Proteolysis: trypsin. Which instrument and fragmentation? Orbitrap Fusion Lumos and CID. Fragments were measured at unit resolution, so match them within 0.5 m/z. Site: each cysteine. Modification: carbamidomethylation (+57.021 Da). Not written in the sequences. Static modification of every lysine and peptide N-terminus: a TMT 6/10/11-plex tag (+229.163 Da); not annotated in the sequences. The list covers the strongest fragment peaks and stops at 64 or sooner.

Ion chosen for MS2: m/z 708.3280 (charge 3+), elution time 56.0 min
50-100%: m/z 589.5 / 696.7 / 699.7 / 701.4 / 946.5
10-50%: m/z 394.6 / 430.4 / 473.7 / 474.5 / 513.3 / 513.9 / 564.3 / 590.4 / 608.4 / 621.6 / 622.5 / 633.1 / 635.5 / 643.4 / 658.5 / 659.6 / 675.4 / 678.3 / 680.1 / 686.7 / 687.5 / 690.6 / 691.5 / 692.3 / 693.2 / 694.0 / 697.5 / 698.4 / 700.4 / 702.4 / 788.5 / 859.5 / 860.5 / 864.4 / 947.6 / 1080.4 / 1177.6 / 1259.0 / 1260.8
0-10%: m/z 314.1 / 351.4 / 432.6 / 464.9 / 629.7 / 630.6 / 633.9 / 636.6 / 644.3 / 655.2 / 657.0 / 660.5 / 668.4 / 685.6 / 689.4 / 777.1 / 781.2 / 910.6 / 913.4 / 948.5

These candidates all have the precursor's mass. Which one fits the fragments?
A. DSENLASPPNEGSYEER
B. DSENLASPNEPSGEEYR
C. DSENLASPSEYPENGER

C, which is DSENLASPSEYPENGER. A count of matched b and y ions gives 10 for A, 10 for B and 13 for C.

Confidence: 99%
What each peak is: y6++ = 351.4 | b8-H2O++ = 513.3 | y10++ = 589.5 | b10-H2O++ = 621.6 | y11++ = 633.1 | y12++ = 668.4 | b4 = 675.4 | y6 = 701.4 | y6 iso1 = 702.4 | b5 = 788.5 | b6 = 859.5 | b6 iso1 = 860.5 | y7 = 864.4 | b15++ = 910.6 | b7 = 946.5 | b7 iso1 = 947.6 | y9 = 1080.4 | y10 = 1177.6